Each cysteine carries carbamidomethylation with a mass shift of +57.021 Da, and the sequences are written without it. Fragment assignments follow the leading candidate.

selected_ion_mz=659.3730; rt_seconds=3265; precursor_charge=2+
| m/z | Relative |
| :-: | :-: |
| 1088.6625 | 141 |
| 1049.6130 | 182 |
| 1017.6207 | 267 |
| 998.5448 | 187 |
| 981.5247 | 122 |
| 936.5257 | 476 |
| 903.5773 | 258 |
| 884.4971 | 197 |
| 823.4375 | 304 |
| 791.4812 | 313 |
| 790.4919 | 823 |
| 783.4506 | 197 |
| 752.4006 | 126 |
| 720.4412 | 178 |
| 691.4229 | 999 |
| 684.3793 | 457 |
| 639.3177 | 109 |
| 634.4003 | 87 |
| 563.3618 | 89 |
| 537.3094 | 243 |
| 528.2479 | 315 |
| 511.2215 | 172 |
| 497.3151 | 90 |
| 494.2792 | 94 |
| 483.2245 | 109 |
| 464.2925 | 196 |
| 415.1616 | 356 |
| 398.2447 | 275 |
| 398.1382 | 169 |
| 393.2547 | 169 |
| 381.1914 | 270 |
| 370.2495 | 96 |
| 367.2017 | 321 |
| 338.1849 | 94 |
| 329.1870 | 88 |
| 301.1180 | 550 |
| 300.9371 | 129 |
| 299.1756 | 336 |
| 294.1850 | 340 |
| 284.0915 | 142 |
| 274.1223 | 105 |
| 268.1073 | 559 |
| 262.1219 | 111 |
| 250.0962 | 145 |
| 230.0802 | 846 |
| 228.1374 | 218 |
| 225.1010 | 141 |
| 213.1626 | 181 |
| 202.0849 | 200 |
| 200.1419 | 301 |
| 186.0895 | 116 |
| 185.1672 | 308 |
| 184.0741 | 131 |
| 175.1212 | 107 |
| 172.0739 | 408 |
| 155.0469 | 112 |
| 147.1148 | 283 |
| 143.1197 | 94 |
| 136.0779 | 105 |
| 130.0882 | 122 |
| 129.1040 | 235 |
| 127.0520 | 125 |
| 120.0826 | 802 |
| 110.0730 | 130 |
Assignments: y1+ +K at 147.1148 | y2+ +F at 294.1850 | y3+ +V at 393.2547 | y4+ +A at 464.2925 | y5+ +V at 563.3618 | y6+ +A at 634.4003 | y7+ +G at 691.4229 | y8+ +V at 790.4919 | y9+ +L at 903.5773 | y10+ +N at 1017.6207 | y11+ +A at 1088.6625 | b2+ +ND at 230.0802 | b3+ +A at 301.1180 | b4+ +N at 415.1616 | b5+ +L at 528.2479 | y1-H2O+ at 129.1040 | y1-NH3+ at 130.0882 | b3-NH3+ at 284.0915 | b4-NH3+ at 398.1382 | b5-NH3+ at 511.2215 | a2+ at 202.0849 | int LV-CO at 185.1672 | int AN at 186.0895 | int NL-CO at 200.1419 | int LV at 213.1626 | int NL at 228.1374 | int ANL at 299.1756 | int ANLV at 398.2447 | immonium F at 120.0826
Possible identities: {"NDANLVGAVAVFK": "firm, 99%"}
Molecular formula: C59H96N16O18; Mass error: +17.1 ppm; Matched intensity: 58%; Bond coverage: 11 of 12; From protein: ROK family protein (RAK27_10315, A0AAW9K737); Observed mass: 1316.731 Da; Order not shown by the fragments: N1-D2
Apparently also in the isolation window: GNFNTVFGIGYK, 2+, precursor 658.85. Ions: b2+ at 172.0739 | y3+ at 367.2017 | y5+ at 537.3094 | y6+ at 684.3793 | y7+ at 783.4506 | y8+ at 884.4971 | y9+ at 998.5448

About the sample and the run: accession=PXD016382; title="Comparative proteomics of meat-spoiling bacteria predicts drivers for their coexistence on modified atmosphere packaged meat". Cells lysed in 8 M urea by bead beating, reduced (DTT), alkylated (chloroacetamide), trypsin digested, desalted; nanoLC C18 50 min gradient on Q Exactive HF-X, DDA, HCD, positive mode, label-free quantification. Sample details: material: bacterial cells; medium: meat simulation medium; time: exponential growth phase. Digestion of the proteins employed trypsin. Peptides were fragmented with HCD and the spectra were recorded on Q Exactive HF-X.